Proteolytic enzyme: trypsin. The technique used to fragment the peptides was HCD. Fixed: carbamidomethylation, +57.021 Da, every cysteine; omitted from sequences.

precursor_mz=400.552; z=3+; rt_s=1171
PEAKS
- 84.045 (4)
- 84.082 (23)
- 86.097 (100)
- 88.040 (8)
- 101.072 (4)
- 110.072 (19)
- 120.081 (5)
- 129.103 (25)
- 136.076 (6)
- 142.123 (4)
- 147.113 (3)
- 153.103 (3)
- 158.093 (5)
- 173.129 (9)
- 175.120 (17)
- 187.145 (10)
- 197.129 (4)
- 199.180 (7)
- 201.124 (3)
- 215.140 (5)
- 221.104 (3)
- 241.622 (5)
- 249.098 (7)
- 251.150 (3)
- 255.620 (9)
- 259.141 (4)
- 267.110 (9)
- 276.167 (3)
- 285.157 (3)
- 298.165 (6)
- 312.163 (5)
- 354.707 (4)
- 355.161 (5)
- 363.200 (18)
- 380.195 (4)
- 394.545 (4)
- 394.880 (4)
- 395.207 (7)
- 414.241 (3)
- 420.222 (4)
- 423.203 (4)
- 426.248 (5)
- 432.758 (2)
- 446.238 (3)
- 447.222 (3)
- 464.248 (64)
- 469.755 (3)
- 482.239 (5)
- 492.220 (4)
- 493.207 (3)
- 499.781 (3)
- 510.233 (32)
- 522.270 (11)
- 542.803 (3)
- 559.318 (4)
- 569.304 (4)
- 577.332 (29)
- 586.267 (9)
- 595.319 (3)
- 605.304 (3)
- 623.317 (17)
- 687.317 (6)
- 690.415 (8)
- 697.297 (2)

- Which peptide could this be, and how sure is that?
  DKEHLLTSTR
Confidence in the match: 99%

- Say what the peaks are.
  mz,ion
84.05,imm(E-H2O)
84.08,imm(K-NH3)
86.10,imm(L/I)
88.04,a1
110.07,imm(H)
158.09,y1-NH3
175.12,y1
187.15,internal LT-CO
197.13,internal LT-H2O
215.14,internal LT
249.10,internal EH-H2O
251.15,internal HL
255.62,b4++
259.14,y2-NH3
267.11,internal EH
276.17,y2
312.16,b5++
355.16,b3-H2O
363.20,y3
380.20,internal EHL
394.55,parent-H2O+++
394.88,parent-NH3+++
395.21,internal KEH
414.24,y7++
446.24,y4-H2O
447.22,y4-NH3
464.25,y4
469.76,y8-H2O++
482.24,a4
492.22,b4-H2O
493.21,b4-NH3
510.23,b4
559.32,y5-H2O
577.33,y5
595.32,a5
605.30,b5-H2O
623.32,b5
690.42,y6

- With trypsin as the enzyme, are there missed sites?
  The missed-cleavage count is 1, with no cut after K2.

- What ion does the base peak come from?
  Ion imm(L/I) is the peak at m/z 86.097: the immonium ion of leucine or isoleucine.

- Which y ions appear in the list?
  y1, y2, y3, y4, y5, y6 and y7.

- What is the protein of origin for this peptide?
  Ataxin-7-like protein 1 (ATXN7L1, Q9ULK2), residues 350 to 359.